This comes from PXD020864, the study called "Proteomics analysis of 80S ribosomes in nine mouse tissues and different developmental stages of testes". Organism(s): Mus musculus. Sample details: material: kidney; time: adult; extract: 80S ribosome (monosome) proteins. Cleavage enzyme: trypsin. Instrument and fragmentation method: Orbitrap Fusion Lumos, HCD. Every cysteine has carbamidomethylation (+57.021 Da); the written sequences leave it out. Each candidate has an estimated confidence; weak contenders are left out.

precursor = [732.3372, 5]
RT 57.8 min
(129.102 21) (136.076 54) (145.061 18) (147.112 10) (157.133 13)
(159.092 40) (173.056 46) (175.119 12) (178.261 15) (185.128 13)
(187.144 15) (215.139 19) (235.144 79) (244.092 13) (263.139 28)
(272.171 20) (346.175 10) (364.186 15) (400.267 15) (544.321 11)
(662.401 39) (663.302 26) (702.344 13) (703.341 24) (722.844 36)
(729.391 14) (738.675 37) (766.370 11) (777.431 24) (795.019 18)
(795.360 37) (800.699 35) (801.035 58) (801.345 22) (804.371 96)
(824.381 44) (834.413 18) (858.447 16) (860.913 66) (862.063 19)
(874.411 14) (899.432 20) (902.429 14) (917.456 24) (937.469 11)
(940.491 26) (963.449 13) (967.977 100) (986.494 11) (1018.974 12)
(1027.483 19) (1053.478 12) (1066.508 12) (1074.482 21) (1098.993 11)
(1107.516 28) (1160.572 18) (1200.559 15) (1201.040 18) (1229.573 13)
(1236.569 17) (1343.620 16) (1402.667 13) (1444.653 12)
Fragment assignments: y1 +R = 175.12, y2 +P = 272.17, y3 +K = 400.27, y5 +YV = 662.40, y6 +D = 777.43, y7 +Y = 940.49, y9 +GY = 1160.57, y11 +NQ = 1402.67, y13^2 +HK = 834.41, y15^2 +EE = 963.45, y16^2 +Q = 1027.48, y17^2 +C = 1107.52, y17^3 = 738.68, y18^2 +W = 1200.56, y18^3 = 800.70, y19^3 +A = 824.38, y20^3 +L = 862.06, y25^3 = 1053.48, b1 +[Carbamyl]-E = 173.06, b2 +A = 244.09, b5 +QKY = 663.30, b7 +PN = 874.41, b9 +AE = 1074.48, b12^2 +LAW = 722.84, y16-NH3^2 = 1018.97, y17-NH3^2 = 1098.99, a1 = 145.06, int LA-CO = 157.13, int LA = 185.13, int YV-CO = 235.14, int YV = 263.14, imm(Y) = 136.08, imm(W) = 159.09, y18^3 13C = 801.04
Peptide: [Carbamyl]-EAQKYPNAELAWCQEEHKNQGYYDYVKPR
Posterior probability: 90%
Competing matches: none in contention
Mods: carbamylation on the N-terminus
Calculated mass: 3656.6743 Da
Mass error: -6.7 ppm
Backbone bonds with an ion: 20 of 28
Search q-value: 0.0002
Source protein: 2-oxoglutarate dehydrogenase complex component E1 (Ogdh, Q60597)
Precursor neutral mass: 3656.650 Da
Residues the ladder does not order: Q3-K4, P6-N7, A8-E9, H17-K18, N19-Q20, G21-Y22, Y25-V26